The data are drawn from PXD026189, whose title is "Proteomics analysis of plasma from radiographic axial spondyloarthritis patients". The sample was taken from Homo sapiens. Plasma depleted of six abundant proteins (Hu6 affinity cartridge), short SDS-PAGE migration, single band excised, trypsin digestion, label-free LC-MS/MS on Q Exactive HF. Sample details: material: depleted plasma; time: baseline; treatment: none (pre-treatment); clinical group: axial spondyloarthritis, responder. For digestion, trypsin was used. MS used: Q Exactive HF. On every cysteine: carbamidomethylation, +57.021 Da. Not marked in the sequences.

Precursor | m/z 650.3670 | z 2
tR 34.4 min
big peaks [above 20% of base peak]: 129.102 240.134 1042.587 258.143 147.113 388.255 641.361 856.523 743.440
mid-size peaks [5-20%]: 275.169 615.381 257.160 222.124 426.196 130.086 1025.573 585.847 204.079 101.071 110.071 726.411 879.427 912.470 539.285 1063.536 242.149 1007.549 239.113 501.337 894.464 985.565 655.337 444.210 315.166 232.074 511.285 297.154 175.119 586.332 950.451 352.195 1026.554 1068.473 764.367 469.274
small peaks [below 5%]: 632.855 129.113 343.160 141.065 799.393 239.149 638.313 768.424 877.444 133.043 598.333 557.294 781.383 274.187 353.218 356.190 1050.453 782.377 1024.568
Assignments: 147.11 (y1), 275.17 (y2), 388.26 (y3), 501.34 (y4), 615.38 (y5), 743.44 (y6), 856.52 (y7), 985.57 (y8), 1042.59 (y9), 585.85 (y10^2), 258.14 (b2), 315.17 (b3), 444.21 (b4), 557.29 (b5), 799.39 (b7), 912.47 (b8), 129.10 (y1-18), 130.09 (y1-17), 257.16 (y2-18), 726.41 (y6-17), 1024.57 (y9-18), 240.13 (b2-18), 297.15 (b3-18), 426.20 (b4-18), 539.29 (b5-18), 781.38 (b7-18), 894.46 (b8-18), 1007.55 (b9-18), 641.36 (precursor-18^2), 242.15 (int. IQ), 356.19 (int. IQN), 469.27 (int. IQNI), 101.07 (imm(Q))
Peptide: EKGEIQNILQK (very high, 99%)
Elemental formula: C56H98N16O19
Theoretical neutral mass: 1298.7194 Da
Matched intensity: 78%
Bond coverage: 10 of 10
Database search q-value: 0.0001
Measured neutral mass: 1298.719 Da